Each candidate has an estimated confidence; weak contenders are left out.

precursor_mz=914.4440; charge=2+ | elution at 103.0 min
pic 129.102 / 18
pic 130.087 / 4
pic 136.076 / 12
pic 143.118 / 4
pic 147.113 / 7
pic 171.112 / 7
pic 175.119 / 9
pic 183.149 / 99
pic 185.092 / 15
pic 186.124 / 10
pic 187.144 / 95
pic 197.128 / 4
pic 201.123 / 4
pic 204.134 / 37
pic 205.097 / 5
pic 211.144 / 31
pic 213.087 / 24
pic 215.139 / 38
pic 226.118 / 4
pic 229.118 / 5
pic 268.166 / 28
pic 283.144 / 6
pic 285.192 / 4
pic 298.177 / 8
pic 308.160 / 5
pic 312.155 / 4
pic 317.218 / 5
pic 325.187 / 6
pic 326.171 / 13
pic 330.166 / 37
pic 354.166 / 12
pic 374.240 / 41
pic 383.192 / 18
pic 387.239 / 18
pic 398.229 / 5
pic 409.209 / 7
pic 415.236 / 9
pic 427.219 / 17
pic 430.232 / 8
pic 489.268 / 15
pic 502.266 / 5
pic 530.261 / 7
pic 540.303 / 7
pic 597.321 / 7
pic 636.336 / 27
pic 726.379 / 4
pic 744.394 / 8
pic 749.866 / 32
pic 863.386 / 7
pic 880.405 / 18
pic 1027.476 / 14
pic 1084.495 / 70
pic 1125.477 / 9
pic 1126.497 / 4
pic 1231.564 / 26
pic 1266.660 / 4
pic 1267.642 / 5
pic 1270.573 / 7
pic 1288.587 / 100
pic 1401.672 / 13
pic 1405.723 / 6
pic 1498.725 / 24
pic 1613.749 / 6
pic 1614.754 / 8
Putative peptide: TLDPIGFGFEDFDGLGK, confident, 99%
PTMs: none
Calculated monoisotopic mass: 1826.8727 Da
Error: +0.4 ppm
Explained intensity: 88%
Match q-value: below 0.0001
Observed mass: 1826.873 Da
Order taken from the database: T1-L2, E10-D11
Marked peaks: y1-H2O at 129.102, y1-NH3 at 130.087, int IG-CO at 143.118, y1 at 147.113, int IG at 171.112, int PI-CO at 183.149, int DP-CO at 185.092, y2-H2O at 186.124, a2 at 187.144, b2-H2O at 197.128, int LD-CO at 201.123, y2 at 204.134, int GF at 205.097, int PI at 211.144, int DP at 213.087, b2 at 215.139, int LD at 229.118, int PIG at 268.166, b3-H2O at 312.155, y3 at 317.218, int LDP at 326.171, b3 at 330.166, y4 at 374.240, int DPIG at 383.192, b4-H2O at 409.209, int PIGF at 415.236, b4 at 427.219, y5 at 489.268, b5 at 540.303, b6 at 597.321, y6 at 636.336, b7-H2O at 726.379, b7 at 744.394, y14++ at 749.866, y8-NH3 at 863.386, y8 at 880.405, y9 at 1027.476, y10 at 1084.495, y11 at 1231.564, y12-H2O at 1270.573, y12 at 1288.587, y13 at 1401.672, y14 at 1498.725, y15 at 1613.749, y15 M+1 at 1614.754

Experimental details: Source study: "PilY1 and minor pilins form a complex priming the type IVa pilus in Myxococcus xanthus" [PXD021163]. Source organism: Myxococcus xanthus DK 1622. Sample details: strain: DK1622 derivative. Digestion: trypsin. Run on Q Exactive.